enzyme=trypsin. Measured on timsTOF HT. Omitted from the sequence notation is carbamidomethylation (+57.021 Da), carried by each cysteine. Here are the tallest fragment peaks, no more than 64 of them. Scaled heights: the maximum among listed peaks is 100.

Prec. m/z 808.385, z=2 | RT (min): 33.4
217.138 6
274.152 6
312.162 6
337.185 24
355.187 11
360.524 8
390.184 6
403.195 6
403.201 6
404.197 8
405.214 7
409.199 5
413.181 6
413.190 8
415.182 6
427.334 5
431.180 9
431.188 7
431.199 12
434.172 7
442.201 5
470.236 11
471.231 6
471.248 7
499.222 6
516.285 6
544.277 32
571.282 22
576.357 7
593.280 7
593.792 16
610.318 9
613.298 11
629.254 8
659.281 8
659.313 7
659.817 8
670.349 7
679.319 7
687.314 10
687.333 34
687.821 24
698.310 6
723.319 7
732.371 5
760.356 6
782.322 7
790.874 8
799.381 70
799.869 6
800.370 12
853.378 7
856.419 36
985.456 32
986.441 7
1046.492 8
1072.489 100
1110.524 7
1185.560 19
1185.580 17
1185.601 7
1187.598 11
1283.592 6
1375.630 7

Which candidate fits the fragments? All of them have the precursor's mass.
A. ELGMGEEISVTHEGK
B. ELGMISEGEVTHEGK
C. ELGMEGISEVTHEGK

ELGMISEGEVTHEGK, option B.

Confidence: very strong, 99%
Explained peaks: {"y4+": 470.236, "y5+": 571.282, "y6+": 670.349, "y7+": 799.381, "y8+": 856.419, "y9+": 985.456, "y10+": 1072.489, "y11+": 1185.580, "y11++": 593.280, "y13++": 687.314, "b4+": 431.199, "b5+": 544.277, "b7+": 760.356, "b12+": 1283.592, "b4-H2O+": 413.181, "b6-H2O+": 613.298, "a4+": 403.201, "a5+": 516.285, "p-NH3++": 799.869, "internal EGEV": 415.182}